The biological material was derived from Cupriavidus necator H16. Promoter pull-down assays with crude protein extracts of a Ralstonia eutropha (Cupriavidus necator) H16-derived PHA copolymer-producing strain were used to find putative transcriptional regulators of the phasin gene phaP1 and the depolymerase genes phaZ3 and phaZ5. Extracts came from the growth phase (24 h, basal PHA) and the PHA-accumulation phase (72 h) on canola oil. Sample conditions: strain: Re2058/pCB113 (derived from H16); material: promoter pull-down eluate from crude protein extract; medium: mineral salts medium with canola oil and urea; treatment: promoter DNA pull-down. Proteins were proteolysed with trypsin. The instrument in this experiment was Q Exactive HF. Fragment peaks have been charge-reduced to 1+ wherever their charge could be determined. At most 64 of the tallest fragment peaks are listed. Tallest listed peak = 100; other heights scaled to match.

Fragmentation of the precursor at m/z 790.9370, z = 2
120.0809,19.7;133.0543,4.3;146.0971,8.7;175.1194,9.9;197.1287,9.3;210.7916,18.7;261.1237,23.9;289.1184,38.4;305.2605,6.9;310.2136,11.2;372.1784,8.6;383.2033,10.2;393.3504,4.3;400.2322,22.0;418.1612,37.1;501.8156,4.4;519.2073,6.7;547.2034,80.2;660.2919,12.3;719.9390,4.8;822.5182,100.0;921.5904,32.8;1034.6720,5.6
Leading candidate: (+26.02)-FDEEIVPVLIPQR - fairly high
Precursor mass error: -1.0 ppm | Backbone bonds with an ion: 7 of 12 | Species: Cupriavidus necator | Precursor neutral mass: 1579.859 Da | Residues whose order the peaks leave open: F1-D2, P7-I10, P11-Q12
Annotation: 822.5182: y7+ | 547.2034: b4+ | 289.1184: b2+ | 418.1612: b3+ | 921.5904: y8+ | 261.1237: a2+ | 400.2322: y3+ | 120.0809: imm F | 660.2919: b5+ | 310.2136: internal IVP | 383.2033: y3-NH3+ | 175.1194: y1+ | 197.1287: internal VP | 146.0971: a1+ | 372.1784: internal EEI | 519.2073: a4+ | 1034.6720: y9+